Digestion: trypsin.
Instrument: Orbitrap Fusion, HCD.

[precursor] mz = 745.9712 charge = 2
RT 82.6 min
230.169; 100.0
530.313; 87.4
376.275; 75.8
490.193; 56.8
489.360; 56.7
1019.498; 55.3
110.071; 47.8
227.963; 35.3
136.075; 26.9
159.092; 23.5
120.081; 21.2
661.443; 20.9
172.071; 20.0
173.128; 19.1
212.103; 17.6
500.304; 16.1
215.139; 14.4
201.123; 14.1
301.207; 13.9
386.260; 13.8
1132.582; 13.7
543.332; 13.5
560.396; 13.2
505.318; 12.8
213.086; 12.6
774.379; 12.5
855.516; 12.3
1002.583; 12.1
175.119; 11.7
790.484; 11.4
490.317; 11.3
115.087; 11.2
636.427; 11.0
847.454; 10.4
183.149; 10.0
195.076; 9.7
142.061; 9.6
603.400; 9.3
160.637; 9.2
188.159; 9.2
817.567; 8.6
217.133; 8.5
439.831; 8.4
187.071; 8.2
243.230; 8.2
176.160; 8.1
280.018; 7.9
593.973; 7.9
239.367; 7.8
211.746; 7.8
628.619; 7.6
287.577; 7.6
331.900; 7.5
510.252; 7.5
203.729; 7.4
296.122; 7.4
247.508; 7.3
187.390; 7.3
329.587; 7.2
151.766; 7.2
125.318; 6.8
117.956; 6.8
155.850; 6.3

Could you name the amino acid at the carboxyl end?
K = lysine.

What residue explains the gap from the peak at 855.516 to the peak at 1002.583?
The residue mass of phenylalanine (F) is 147.068, which matches the gap of 147.067.

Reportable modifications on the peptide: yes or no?
Yes, it carries a TMT 6/10/11-plex tag on the N-terminus and a TMT 6/10/11-plex tag on K9.

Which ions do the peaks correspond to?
[(376.28, "y1"), (489.36, "y2"), (636.43, "y3"), (301.21, "b1"), (500.30, "b3"), (855.52, "b6"), (1002.58, "b7"), (120.08, "imm F"), (230.17, "tag ion")]

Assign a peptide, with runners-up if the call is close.
[TMT6plex]-AAQIIEFIK[TMT6plex]
Confidence in the match: highly likely
Not ruled out: none in contention

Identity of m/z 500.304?
The peak at m/z 500.304 comes from b3, that is, the first 3 residues (AAQ), charge 1+.